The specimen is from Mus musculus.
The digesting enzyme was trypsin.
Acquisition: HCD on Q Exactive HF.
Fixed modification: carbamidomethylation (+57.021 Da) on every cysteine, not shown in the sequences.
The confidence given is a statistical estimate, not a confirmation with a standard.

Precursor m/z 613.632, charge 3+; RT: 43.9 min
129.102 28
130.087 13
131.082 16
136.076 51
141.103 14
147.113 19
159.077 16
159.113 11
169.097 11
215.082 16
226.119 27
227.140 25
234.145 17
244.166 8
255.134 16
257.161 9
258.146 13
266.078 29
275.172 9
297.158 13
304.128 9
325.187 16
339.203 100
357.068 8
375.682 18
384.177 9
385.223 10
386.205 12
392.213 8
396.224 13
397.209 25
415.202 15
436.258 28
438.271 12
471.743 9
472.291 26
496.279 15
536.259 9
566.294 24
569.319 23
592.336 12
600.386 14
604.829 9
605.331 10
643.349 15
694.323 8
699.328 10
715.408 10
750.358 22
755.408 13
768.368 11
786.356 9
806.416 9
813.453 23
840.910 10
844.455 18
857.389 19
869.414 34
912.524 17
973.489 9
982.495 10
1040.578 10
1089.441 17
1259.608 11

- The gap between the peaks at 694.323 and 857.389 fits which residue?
  The observed gap, 163.066, agrees with the residue mass of tyrosine (Y), 163.063.

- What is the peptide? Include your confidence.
  1. ASGNIHNYLTW[+15.9949]YQQK - 90%

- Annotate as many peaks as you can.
  136.076	Y immonium
869.414	y_6
129.102	y_1-H2O
566.294	y_4
147.113	y_1
857.389	b_8
131.082	a_2
159.077	b_2
258.146	y_2-NH3
130.087	y_1-NH3
386.205	y_3-NH3
768.368	y_5
1259.608	y_9
840.910	y_13^2+
982.495	y_7
275.172	y_2
257.161	y_2-H2O
536.259	b_10^2+
694.323	b_7